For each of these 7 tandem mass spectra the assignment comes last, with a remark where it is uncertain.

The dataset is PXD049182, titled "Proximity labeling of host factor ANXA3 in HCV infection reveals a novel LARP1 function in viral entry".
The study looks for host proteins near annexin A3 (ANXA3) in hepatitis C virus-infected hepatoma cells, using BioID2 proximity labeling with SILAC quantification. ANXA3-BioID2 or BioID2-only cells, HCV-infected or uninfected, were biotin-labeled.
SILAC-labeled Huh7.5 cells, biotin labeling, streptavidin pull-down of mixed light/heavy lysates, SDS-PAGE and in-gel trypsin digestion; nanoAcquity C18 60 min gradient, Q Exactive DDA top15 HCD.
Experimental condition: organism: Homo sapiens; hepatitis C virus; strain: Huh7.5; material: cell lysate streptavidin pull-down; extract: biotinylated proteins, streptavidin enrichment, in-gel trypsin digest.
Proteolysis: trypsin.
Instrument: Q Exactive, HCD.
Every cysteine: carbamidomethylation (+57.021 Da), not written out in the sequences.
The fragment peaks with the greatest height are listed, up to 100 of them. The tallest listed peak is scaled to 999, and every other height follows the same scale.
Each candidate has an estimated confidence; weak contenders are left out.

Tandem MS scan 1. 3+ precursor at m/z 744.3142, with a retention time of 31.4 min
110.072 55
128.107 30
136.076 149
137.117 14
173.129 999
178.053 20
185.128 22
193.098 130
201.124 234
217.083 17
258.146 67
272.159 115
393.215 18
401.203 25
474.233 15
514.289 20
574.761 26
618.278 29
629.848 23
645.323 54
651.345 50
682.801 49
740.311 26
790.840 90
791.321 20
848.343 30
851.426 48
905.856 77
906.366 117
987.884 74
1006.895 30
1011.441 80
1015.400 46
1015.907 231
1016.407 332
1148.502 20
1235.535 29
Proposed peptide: SIGYDDTDESHCAEHIESR(+10.01)
Posterior probability: 99%
Not ruled out: none
Calculated mass: 2229.9108 Da
Error: +4.5 ppm
Explained intensity: 81%
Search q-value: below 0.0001
Protein: Perilipin-2 (PLIN2, Q99541)
Position in protein: 291-309
Order not shown by the fragments: S1-I2, H11-C12, A13-E14
Fragment annotation:
110.072	Imm-H
136.076	Imm-Y
173.129	a2+
185.128	y1+
201.124	b2+
217.083	int(DT)
258.146	b3+
272.159	y2+
401.203	y3+
514.289	y4+
574.761	y9++
618.278	y10++
651.345	y5+
682.801	y11++
740.311	y12++
790.840	y13++
848.343	y14++
851.426	y7+
905.856	y15++
1006.895	y17-H2O++
1015.907	y17++
1016.407	y17++ isotope
1148.502	y9+
1235.535	y10+

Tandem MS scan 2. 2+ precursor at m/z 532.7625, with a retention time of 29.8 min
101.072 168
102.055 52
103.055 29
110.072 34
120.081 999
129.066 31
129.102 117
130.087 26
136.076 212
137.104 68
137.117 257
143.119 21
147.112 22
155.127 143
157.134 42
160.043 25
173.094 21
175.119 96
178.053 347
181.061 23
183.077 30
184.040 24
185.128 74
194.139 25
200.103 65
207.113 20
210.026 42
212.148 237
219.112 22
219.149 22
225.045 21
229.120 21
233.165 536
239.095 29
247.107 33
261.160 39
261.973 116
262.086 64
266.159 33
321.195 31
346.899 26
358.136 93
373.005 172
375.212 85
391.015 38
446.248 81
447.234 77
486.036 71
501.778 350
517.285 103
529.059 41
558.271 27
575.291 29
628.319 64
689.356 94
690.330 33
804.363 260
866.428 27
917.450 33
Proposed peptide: FINDQYEK(+8.01)
Posterior probability: 90%
Not ruled out: none
Calculated mass: 1063.5066 Da
Error: +3.6 ppm
Explained intensity: 50%
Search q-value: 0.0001
Protein: Septin-9 (SEPTIN9, Q9UHD8)
Position in protein: 382-389
Order not shown by the fragments: N3-D4, Y6-E7
Fragment annotation:
101.072	Imm-Q
102.055	Imm-E
120.081	Imm-F
136.076	Imm-Y
137.117	y1-H2O+
155.127	y1+
233.165	a2+
261.160	b2+
266.159	y2-H2O+
358.136	int(NDQ)
447.234	y3+
558.271	y4-NH3+
575.291	y4+
804.363	y6+
917.450	y7+

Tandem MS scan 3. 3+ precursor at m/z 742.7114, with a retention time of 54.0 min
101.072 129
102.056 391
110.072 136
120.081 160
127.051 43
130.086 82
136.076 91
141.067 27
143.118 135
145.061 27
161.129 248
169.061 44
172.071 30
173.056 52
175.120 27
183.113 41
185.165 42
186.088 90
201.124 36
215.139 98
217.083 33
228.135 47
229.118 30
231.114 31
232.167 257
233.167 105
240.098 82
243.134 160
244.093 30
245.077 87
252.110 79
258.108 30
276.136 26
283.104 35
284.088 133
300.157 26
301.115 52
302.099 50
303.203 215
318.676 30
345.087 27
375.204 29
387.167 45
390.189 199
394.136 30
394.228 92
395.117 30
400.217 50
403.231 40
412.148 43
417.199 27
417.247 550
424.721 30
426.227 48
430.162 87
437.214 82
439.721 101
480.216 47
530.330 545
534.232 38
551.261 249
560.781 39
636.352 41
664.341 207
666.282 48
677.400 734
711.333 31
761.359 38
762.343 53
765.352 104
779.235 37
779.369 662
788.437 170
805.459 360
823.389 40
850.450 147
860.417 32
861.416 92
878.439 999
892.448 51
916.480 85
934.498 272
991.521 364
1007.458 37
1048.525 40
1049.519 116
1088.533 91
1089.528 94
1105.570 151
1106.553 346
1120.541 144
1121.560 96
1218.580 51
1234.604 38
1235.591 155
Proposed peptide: unknown

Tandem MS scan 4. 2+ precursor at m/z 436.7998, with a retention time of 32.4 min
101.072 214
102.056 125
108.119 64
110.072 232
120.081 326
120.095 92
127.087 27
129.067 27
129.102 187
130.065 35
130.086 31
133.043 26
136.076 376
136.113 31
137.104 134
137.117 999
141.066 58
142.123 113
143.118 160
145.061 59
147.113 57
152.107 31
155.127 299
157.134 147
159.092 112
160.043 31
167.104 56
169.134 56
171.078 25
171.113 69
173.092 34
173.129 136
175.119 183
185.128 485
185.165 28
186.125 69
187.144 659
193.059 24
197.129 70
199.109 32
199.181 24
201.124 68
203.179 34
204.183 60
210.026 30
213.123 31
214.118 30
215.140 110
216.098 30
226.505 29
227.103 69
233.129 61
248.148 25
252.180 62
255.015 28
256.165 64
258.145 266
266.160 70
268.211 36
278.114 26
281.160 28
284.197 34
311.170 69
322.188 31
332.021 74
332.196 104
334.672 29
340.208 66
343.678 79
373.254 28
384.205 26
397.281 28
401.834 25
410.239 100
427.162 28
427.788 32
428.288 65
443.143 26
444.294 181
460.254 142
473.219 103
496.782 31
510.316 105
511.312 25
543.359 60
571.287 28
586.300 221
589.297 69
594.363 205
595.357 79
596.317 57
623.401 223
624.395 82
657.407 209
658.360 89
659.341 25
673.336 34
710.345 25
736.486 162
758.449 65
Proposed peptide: K(+8.01)LLGLGQK(+8.01)
Posterior probability: 70%
Not ruled out: none
Fragment annotation:
101.072	Imm-Q
137.117	y1-H2O+
155.127	y1+
266.160	y2-NH3+
340.208	y3+
428.288	prec-NH3++
510.316	y5+
623.401	y6+
736.486	y7+

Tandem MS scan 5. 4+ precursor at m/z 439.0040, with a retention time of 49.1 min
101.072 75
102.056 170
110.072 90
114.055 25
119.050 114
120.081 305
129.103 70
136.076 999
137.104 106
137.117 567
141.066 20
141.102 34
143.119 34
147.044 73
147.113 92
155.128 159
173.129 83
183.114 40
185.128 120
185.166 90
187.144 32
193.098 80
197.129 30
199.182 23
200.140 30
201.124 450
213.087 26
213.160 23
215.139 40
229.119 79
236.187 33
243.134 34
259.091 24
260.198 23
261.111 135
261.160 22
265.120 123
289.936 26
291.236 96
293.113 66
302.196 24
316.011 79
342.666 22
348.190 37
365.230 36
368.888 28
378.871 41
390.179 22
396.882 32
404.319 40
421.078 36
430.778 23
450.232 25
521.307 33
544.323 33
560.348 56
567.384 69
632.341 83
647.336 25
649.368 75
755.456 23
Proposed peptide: YEEIVK(+8.01)EVSTYIK(+8.01)K(+8.01)
Posterior probability: 85%
Not ruled out: none
Calculated mass: 1751.9771 Da
Error: +5.5 ppm
Explained intensity: 44%
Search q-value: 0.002
Order not shown by the fragments: Y1-E2, E3-V5, K6-E7, S9-T10
Fragment annotation:
102.056	Imm-E
136.076	Imm-Y
137.117	y1-H2O+
155.128	y1+
265.120	a2+
291.236	y2+
293.113	b2+
365.230	int(VK(+8.01)E)
404.319	y3+
450.232	b7++
560.348	y9++
567.384	y4+
755.456	y6+

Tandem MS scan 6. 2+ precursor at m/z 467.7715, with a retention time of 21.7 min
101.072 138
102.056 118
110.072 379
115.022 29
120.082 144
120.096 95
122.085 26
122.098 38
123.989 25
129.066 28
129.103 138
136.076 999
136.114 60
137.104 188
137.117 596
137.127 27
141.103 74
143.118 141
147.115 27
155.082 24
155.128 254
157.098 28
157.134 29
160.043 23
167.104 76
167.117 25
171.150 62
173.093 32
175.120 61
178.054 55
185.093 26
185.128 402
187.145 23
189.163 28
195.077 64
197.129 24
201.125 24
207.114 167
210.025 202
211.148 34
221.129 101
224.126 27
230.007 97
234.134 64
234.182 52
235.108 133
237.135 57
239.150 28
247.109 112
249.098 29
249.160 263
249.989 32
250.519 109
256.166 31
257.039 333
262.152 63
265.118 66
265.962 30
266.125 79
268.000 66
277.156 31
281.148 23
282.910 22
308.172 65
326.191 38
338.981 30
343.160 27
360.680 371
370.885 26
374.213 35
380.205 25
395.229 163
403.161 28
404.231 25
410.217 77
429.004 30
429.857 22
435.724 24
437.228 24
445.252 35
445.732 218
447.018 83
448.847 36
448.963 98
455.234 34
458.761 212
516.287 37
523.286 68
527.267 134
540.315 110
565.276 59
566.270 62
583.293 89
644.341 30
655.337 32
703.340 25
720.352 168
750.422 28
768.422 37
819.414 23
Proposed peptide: R(+10.01)IDQLNR(+10.01)
Posterior probability: 35%
Not ruled out: none
Fragment annotation:
101.072	Imm-Q
167.117	y1-H2O+
185.128	y1+
262.152	b4++
395.229	b3+
458.761	prec-H2O++
523.286	b4+
540.315	y4+
655.337	y5+
750.422	b6+
768.422	y6+

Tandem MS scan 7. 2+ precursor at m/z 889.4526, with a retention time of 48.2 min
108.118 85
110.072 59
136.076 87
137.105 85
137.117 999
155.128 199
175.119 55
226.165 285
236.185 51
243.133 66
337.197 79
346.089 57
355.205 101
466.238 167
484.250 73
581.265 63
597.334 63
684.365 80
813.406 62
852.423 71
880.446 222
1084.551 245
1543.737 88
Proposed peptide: K(+8.01)VDDDLGTIESLEEAK(+8.01)
Posterior probability: 90%
Not ruled out: none
Calculated mass: 1776.8964 Da
Error: -3.2 ppm
Explained intensity: 86%
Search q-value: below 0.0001
Protein: Myosin-10 (MYH10, P35580)
Position in protein: 1379-1394
Order not shown by the fragments: K1-V2, G7-T8
Fragment annotation:
137.117	y1-H2O+
155.128	y1+
226.165	y2+
236.185	b2+
243.133	int(IE)
337.197	y3-H2O+
346.089	int(DDD)
355.205	y3+
466.238	b4+
484.250	y4+
581.265	b5+
597.334	y5+
684.365	y6+
813.406	y7+
852.423	b8+
880.446	prec-H2O++
1084.551	y10+